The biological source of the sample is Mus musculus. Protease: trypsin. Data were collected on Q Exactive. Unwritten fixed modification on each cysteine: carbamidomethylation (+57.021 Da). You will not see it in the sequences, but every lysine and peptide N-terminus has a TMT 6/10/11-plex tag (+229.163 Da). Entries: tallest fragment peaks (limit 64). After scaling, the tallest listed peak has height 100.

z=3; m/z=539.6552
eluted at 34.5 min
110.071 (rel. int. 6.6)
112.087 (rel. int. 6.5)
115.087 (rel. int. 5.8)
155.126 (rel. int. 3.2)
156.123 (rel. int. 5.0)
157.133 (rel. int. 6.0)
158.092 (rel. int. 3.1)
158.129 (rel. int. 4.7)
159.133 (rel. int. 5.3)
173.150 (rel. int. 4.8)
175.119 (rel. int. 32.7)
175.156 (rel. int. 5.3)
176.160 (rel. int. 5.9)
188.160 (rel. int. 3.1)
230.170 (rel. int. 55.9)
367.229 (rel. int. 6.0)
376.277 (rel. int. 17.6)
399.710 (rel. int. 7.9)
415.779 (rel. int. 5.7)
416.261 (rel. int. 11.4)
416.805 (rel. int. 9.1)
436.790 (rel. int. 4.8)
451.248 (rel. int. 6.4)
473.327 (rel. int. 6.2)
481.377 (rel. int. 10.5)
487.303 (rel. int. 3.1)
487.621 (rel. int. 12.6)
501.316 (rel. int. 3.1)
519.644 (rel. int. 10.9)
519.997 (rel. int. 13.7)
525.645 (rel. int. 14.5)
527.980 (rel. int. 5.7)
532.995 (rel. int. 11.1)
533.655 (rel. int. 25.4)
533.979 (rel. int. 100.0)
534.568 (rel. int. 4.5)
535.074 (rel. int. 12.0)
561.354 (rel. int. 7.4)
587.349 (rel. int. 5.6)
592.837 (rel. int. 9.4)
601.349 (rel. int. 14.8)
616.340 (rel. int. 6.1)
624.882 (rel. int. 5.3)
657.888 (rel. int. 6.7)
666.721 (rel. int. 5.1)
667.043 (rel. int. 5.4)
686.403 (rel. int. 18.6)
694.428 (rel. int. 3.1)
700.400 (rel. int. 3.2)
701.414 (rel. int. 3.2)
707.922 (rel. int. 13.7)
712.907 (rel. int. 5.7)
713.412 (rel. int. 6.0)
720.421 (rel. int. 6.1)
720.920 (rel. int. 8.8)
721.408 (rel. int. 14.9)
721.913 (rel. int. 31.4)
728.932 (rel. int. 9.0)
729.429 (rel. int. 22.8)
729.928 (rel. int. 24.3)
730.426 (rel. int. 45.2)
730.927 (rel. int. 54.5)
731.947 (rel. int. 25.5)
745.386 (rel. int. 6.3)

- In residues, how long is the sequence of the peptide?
  10 residues long.

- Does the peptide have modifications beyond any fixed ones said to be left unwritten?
  No, none to report.

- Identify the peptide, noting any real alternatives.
  1. KEREAELGAR - 0.99

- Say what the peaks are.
  precursor-NH3^3: 533.979
intact tag: 230.170
y1: 175.119
b9^2: 721.913
precursor-H2O^3: 533.655
b8^2: 686.403
b6^2: 601.349
y4: 416.261
b6-NH3^2: 592.837
b7^2: 657.888
R-NH3 immonium: 112.087
y8^2: 451.248
y7: 745.386
y6: 616.340
b9-NH3^2: 713.412
b9-H2O^2: 712.907
b3^2: 436.790
y1-NH3: 158.092
b4^2: 501.316